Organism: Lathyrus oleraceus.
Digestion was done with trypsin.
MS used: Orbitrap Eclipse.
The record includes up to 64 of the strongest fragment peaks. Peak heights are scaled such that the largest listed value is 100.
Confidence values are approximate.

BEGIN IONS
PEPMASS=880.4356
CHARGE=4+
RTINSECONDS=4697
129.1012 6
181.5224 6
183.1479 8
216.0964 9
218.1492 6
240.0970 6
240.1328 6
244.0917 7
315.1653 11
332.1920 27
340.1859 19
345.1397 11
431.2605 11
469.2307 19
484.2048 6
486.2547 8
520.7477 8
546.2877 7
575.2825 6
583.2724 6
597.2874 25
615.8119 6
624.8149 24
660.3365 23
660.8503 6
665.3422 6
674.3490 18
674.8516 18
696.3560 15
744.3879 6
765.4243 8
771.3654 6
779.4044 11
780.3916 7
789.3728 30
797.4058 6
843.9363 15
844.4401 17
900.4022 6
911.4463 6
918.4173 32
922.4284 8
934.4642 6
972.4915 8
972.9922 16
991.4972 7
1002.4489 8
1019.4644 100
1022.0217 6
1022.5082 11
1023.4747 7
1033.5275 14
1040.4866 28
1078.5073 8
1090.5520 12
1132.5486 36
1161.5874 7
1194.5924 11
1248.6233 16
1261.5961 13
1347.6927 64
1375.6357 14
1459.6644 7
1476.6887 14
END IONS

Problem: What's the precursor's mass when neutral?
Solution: 3517.713 Da, where the mass equals 4 times (m/z − 1.00728).

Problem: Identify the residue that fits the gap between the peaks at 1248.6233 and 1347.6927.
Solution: A difference of 99.0694 is observed; it matches valine (V), residue mass 99.0684.

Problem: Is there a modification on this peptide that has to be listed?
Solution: No, there is none to report.

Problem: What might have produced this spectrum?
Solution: VSAGPGPAKPEQEVPLEEQVTNEITEENDVNAK, 0.99

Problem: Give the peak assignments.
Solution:
y(1)-H2O	129.1012
internal TN	216.0964
y(2)	218.1492
b(3)-H2O	240.1328
internal NE	244.0917
b(4)	315.1653
y(3)	332.1920
internal PLE	340.1859
internal TNE	345.1397
y(4)	431.2605
internal PLEE	469.2307
internal PEQE	484.2048
y(5)	546.2877
internal PEQEV	583.2724
internal PLEEQ	597.2874
b(13)-H2O(2+)	615.8119
b(13)(2+)	624.8149
y(6)	660.3365
b(14)-H2O(2+)	665.3422
b(14)(2+)	674.3490
b(14)(2+)+i	674.8516
internal PLEEQV	696.3560
b(9)	765.4243
y(7)-H2O	771.3654
y(7)	789.3728
b(17)(2+)	843.9363
b(17)(2+)+i	844.4401
y(8)-H2O	900.4022
y(8)	918.4173
b(19)(2+)	972.4915
b(19)(2+)+i	972.9922
y(9)-NH3	1002.4489
y(9)	1019.4644
b(20)(2+)	1022.0217
y(10)	1132.5486
b(13)	1248.6233
y(11)	1261.5961
b(14)	1347.6927
y(12)	1375.6357
y(13)-NH3	1459.6644
y(13)	1476.6887

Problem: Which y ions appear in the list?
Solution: y2, y3, y4, y5, y6, y7, y8, y9, y10, y11, y12 and y13.